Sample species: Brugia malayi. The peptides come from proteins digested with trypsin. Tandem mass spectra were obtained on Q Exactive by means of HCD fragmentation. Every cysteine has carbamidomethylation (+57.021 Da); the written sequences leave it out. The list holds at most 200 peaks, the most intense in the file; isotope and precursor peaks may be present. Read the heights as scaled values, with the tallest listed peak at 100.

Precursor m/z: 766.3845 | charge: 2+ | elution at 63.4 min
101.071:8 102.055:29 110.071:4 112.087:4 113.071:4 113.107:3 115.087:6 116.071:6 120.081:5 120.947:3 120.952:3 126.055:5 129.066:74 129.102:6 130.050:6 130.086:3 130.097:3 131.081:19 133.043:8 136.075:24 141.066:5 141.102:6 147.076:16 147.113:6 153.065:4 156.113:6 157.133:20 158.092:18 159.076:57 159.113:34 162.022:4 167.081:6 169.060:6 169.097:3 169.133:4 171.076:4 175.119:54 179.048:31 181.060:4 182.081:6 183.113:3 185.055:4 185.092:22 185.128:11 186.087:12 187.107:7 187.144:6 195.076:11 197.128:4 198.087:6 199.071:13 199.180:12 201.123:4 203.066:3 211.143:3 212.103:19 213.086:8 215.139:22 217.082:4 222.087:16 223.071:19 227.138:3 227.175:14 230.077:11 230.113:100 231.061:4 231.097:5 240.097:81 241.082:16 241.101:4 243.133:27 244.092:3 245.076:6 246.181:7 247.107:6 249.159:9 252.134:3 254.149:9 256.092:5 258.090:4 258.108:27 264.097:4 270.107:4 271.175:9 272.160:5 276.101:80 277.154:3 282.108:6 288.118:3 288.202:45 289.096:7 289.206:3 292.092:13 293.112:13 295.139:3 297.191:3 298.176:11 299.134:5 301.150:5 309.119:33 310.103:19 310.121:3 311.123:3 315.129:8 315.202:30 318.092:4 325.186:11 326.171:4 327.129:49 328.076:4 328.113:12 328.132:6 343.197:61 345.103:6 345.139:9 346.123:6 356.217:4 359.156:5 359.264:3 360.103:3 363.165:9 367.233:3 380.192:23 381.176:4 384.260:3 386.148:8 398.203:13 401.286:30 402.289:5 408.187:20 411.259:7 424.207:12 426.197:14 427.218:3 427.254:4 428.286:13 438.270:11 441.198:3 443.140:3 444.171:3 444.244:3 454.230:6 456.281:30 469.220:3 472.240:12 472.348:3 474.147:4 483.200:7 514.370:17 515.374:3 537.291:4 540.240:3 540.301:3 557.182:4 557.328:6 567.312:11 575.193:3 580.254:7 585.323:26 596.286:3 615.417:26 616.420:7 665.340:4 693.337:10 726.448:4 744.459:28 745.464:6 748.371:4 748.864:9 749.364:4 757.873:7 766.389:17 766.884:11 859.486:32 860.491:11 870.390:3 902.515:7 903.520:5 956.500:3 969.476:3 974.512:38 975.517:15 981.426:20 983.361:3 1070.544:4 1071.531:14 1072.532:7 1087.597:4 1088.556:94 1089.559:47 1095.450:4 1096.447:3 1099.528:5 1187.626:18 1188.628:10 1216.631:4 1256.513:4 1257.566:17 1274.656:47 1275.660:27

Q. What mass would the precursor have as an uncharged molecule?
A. Neutral mass: 1530.754 Da; formula: (m/z − 1.00728) × 2.

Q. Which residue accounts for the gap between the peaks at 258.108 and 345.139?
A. The distance between the peaks is 87.031, which fits the residue mass of serine (S), 87.032.

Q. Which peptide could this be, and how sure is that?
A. EQSVNDDETLILR (confidence 99%)

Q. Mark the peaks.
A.
y1: 175.119
y2: 288.202
y3: 401.286
y4: 514.370
y5: 615.417
y6: 744.459
y7: 859.486
y8: 974.512
y9: 1088.556
y10: 1187.626
y11: 1274.656
b2: 258.108
b3: 345.139
y1-NH3: 158.092
y2-NH3: 271.175
y3-NH3: 384.260
y6-H2O: 726.448
y8-H2O: 956.500
y9-H2O: 1070.544
y9-NH3: 1071.531
b2-H2O: 240.097
b2-NH3: 241.082
b3-H2O: 327.129
b3-NH3: 328.113
b4-H2O: 426.197
b5-H2O: 540.240
a1: 102.055
a2: 230.113
p-NH3++: 757.873
int. SV-CO: 159.113
int. SV-H2O: 169.097
int. SV: 187.107
int. TL-CO: 187.144
int. TL-H2O: 197.128
int. LI-CO: 199.180
int. DD-CO: 203.066
int. ET-H2O: 213.086
int. TL: 215.139
int. DE-CO: 217.082
int. LI: 227.175
int. ND: 230.077
int. DD: 231.061
int. ET: 231.097
int. DE: 245.076
int. SVN: 301.150
int. NDD: 345.103
int. DET: 346.123
int. DDE: 360.103
int. VNDD: 444.171
int. NDDE: 474.147
imm. Q: 101.071
imm. R-NH3: 112.087
b2-H2O isotope: 241.101
y2 isotope: 289.206
b3-H2O isotope: 328.132
y3 isotope: 402.289
y4 isotope: 515.374
y5 isotope: 616.420
y6 isotope: 745.464
y7 isotope: 860.491
y8 isotope: 975.517
y9-NH3 isotope: 1072.532
y9 isotope: 1089.559
y10 isotope: 1188.628
y11 isotope: 1275.660

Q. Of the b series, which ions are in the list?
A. b2 and b3.

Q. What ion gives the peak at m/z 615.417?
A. You are looking at y5 at m/z 615.417, which corresponds to the last 5 residues (TLILR), charge 1+.